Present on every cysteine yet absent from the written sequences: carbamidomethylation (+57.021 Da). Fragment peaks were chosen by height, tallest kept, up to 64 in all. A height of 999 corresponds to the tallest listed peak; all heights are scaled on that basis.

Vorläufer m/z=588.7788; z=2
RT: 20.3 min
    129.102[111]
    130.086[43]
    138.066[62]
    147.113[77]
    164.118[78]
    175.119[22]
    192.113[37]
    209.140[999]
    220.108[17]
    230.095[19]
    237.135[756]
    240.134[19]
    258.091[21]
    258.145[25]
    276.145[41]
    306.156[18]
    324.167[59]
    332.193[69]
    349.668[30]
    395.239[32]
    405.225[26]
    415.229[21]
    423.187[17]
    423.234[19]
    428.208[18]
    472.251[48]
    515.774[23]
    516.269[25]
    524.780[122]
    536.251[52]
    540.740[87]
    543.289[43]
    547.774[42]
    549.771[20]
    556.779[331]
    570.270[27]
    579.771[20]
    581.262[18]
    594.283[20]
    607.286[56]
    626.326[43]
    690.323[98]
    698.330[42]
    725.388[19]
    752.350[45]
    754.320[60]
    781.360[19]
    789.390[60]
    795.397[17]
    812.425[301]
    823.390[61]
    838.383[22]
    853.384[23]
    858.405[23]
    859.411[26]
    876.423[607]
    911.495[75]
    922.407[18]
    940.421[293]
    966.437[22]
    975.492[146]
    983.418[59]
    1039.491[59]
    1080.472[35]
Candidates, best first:
1. HVSVM(+15.99)AGM(+15.99)GQK | 0.99
Modifications: oxidation on M5 and oxidation on M8 | Chemical formula: C47H81N15O16S2 | Theoretical neutral mass: 1175.5427 Da | Precursor mass error: +0.3 ppm | Matched intensity: 75%
Marked peaks: 129.102 (y1-18), 130.086 (y1-17), 147.113 (y1), 209.140 (a2), 237.135 (b2), 258.145 (y2-17), 306.156 (b3-18), 324.167 (b3), 332.193 (y3), 349.668 (b7^2), 395.239 (a4), 405.225 (b4-18), 415.229 (y4-64), 423.187 (b8^2), 423.234 (b4), 472.251 (y5-64), 536.251 (y5), 543.289 (y6-64), 556.779 (precursor-64^2), 570.270 (b5), 579.771 (precursor-18^2), 607.286 (y6), 690.323 (y7-64), 698.330 (b7), 754.320 (y7), 789.390 (y8-64), 838.383 (b9-64), 853.384 (y8), 876.423 (y9-64), 922.407 (y9-18), 940.421 (y9), 975.492 (y10-64), 1039.491 (y10)

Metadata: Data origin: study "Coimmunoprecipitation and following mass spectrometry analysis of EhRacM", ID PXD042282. The sample comes from Entamoeba histolytica HM-1:IMSS. The sample: strain: HM-1:IMSS; material: trophozoites; genotype: empty vector (pEhEx-HA mock); treatment: DSP crosslinking; medium: BIS medium; extract: anti-HA co-immunoprecipitation eluate. The peptides come from proteins digested with trypsin. These spectra were measured on Orbitrap Fusion Lumos.